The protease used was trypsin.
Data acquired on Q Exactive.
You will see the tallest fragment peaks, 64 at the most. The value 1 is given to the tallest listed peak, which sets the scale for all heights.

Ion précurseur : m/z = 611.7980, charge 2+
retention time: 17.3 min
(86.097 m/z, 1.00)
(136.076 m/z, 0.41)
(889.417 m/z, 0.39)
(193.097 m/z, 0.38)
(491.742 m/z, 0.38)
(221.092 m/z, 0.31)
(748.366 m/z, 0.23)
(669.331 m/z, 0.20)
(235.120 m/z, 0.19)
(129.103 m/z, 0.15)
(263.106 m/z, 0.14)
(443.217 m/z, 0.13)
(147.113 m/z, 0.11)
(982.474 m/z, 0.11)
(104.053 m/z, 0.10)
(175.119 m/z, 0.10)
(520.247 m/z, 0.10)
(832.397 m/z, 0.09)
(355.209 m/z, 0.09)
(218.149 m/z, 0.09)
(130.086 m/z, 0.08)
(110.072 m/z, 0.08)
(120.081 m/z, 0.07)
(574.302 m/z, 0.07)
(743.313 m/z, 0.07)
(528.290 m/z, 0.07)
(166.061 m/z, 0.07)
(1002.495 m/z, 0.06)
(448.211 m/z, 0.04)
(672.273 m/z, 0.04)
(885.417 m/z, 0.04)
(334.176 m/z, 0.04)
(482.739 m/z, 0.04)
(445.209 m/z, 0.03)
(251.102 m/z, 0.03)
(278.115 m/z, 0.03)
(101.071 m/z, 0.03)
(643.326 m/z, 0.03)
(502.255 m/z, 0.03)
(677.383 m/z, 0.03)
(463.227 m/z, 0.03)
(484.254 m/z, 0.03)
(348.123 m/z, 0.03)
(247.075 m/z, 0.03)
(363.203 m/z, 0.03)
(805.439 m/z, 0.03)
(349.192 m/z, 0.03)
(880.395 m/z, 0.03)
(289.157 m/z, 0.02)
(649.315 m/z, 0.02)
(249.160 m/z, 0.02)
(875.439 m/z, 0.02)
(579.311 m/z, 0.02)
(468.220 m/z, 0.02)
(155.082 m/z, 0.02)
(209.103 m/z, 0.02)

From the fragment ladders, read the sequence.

The precursor is at m/z 611.7980, its charge is 2+, and its neutral mass is 1221.581 Da.

y series, reading in from the C-terminus, initial value water plus a proton (19.018):
y1 147.113: +128.095 = K
y2 218.149: +71.036 = A
y3 355.209: +137.060 = H
y4 484.254: +129.045 = E
y6 669.331: +185.077 = a gap (could be A + N, or G + Q, in either order)
y7 832.397: +163.066 = Y
y8 889.417: +57.020 = G
y9 1002.495: +113.078 = L/I
Gap from the last y ion to MH+: 220.09 = a gap (could be G + Y, in either order)

Reading the b ions from the N-terminus, with a proton (1.007) as the start:
b2 221.092: +220.085 = a gap (could be G + Y, in either order)
b3 334.176: +113.084 = L/I

What the steps support is (220.085 Da)LGY(185.077 Da)EHAK; they leave the rest open. Each L may be isoleucine.

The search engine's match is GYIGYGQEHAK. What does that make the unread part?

220.085 Da is GY, whose residues add up to 220.085.
185.077 Da is GQ, whose residues add up to 185.080.
Peptide mass: 1221.578 Da (calculated).

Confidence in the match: almost certain
Peak labels: 86.097 [L/I immonium], 101.071 [Q immonium], 110.072 [H immonium], 129.103 [y1-H2O], 130.086 [y1-NH3], 136.076 [Y immonium], 147.113 [y1], 193.097 [a2], 209.103 [int HA], 218.149 [y2], 221.092 [b2], 278.115 [int GYG], 334.176 [b3], 355.209 [y3], 445.209 [y8 2+], 484.254 [y4], 669.331 [y6], 832.397 [y7], 889.417 [y8], 1002.495 [y9]
Further peaks fit a co-eluting peptide: AGIPHSSPQMAK (2+, m/z 612.32): 349.192 [y3], 574.302 [y5], 748.366 [y7], 875.439 [b9], 982.474 [y9]